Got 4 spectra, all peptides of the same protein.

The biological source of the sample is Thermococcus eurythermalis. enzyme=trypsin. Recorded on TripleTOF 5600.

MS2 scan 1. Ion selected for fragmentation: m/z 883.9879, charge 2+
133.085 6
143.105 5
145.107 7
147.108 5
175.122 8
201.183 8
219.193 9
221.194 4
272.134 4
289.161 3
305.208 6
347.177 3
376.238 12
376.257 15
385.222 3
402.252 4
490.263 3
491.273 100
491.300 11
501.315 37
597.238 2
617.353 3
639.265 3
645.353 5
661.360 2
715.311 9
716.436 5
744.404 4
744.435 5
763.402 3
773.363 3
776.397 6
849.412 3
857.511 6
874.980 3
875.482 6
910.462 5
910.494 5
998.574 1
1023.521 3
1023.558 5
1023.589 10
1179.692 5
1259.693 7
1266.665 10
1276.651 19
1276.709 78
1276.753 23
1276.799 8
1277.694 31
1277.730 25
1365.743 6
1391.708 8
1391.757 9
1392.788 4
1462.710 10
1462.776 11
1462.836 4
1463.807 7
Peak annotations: 175.122 (y1 +R), 289.161 (y2 +N), 402.252 (y3 +I), 501.315 (y4 +V), 763.402 (y6 +FD), 910.494 (y7 +F), 1023.558 (y8 +I), 1276.709 (y11 +PGV), 1391.708 (y12 +D), 376.257 (b1 +[+304.2054]-A), 491.273 (b2 +D), 645.353 (b4 +PG), 857.511 (b6 +VI), 1266.665 (b9 +FFD), 1365.743 (b10 +V), 272.134 (y2-NH3), 385.222 (y3-NH3), 1259.693 (y11-NH3), 874.980 (precursor-H2O++), 875.482 (precursor-NH3++)
ID: [+304.2054]-ADPGVIFFDVINR
Match confidence: 99%

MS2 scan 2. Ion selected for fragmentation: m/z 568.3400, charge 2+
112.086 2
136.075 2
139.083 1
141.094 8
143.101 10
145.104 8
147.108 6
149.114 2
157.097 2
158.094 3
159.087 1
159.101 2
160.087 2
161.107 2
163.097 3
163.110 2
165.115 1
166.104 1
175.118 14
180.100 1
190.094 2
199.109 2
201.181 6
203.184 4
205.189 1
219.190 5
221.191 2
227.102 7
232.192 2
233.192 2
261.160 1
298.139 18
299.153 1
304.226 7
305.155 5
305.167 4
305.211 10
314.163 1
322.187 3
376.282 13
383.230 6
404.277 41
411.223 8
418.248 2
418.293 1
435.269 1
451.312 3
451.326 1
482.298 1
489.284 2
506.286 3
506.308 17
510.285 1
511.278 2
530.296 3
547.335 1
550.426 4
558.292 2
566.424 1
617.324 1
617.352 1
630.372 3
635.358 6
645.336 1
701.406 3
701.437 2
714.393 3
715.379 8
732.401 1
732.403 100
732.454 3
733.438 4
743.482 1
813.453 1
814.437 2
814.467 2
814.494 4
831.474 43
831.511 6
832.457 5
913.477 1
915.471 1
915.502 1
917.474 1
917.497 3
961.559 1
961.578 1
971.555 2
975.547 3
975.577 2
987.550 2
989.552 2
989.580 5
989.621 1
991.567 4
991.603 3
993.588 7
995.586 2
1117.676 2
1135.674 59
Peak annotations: 175.118 (y1 +R), 322.187 (y2 +F), 435.269 (y3 +I), 506.308 (y4 +A), 635.358 (y5 +E), 732.403 (y6 +P), 404.277 (b1 +[+304.2054]-V), 630.372 (b3 +PE), 701.406 (b4 +A), 814.494 (b5 +I), 961.559 (b6 +F), 158.094 (y1-NH3), 305.155 (y2-NH3), 418.248 (y3-NH3), 489.284 (y4-NH3), 714.393 (y6-H2O), 715.379 (y6-NH3), 376.282 (a1), 1135.674 (precursor), 298.139 (internal PEA), 411.223 (internal PEAI), 558.292 (internal PEAIF), 112.086 (Imm-R-NH3), 305.211 (cleaved tag)
ID: [+304.2054]-VPEAIFR
Match confidence: 99%

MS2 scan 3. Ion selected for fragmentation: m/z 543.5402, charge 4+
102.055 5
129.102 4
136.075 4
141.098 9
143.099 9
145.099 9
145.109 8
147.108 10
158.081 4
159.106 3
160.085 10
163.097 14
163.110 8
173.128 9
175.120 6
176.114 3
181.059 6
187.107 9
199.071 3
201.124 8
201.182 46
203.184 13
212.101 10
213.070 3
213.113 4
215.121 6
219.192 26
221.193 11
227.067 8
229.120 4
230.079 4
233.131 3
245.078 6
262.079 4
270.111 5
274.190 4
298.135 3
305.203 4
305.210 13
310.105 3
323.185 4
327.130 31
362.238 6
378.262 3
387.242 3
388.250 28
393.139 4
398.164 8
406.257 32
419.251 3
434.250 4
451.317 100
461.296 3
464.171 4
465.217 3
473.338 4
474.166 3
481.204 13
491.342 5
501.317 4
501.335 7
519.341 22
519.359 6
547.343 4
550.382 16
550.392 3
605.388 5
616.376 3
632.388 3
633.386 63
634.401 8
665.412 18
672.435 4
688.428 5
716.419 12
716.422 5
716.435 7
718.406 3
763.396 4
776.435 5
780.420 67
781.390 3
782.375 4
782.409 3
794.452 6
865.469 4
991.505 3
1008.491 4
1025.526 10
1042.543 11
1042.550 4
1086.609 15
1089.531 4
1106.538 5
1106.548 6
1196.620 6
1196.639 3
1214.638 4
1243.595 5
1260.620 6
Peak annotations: 451.317 (y1 +K[+304.2054]), 550.382 (y2 +V), 665.412 (y3 +D), 794.452 (y4 +E), 406.257 (b1 +[+304.2054]-T), 519.341 (b2 +I), 633.386 (b3 +N), 780.420 (b4 +M[+15.9949]), 991.505 (b6 +PN), 1106.548 (b7 +D), 776.435 (y4-H2O), 501.335 (b2-H2O), 716.422 (b4-CH4SO), 763.396 (b4-NH3), 1042.543 (b7-CH4SO), 1260.620 (b9-H2O), 378.262 (a1), 491.342 (a2), 605.388 (a3), 327.130 (internal PND), 398.164 (internal PNDA), 474.166 (internal M[+15.9949]PND), 102.055 (Imm-E), 305.210 (cleaved tag)
ID: [+304.2054]-TINM[+15.9949]PNDATVEDVK[+304.2054]
Match confidence: 99%

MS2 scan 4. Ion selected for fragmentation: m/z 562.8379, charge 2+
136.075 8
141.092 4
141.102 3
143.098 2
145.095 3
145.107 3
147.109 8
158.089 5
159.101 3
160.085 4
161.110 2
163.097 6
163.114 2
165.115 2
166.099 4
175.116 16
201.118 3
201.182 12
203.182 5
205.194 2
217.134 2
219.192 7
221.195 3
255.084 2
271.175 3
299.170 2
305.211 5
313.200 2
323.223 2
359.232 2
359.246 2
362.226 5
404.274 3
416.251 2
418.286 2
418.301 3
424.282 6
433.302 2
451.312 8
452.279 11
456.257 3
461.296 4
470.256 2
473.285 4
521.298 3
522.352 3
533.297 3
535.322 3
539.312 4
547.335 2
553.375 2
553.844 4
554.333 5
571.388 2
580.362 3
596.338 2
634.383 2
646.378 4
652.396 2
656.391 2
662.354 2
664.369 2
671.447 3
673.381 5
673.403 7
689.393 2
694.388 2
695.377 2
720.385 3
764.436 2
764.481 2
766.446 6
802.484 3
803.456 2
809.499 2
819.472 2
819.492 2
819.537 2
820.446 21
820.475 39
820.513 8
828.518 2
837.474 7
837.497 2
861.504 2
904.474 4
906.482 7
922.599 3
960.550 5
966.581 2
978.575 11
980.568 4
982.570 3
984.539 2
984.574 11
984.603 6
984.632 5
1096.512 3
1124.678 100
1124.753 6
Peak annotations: 175.116 (y1 +R), 359.246 (y3 +AL), 473.285 (y4 +N), 673.403 (y6 +SL), 452.279 (b1 +[+304.2054]-F), 539.312 (b2 +S), 652.396 (b3 +L), 766.446 (b4 +N), 837.474 (b5 +A), 271.175 (y2-NH3), 456.257 (y4-NH3), 521.298 (b2-H2O), 634.383 (b3-H2O), 819.472 (b5-H2O), 820.446 (b5-NH3), 424.282 (a1), 553.844 (precursor-H2O++), 554.333 (precursor-NH3++), 1124.678 (precursor), 299.170 (internal LNA), 305.211 (cleaved tag)
ID: [+304.2054]-FSLNALR
Match confidence: 99%

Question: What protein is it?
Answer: Vitamin B12-dependent ribonucleotide reductase (TEU_03710, A0A097QSP7).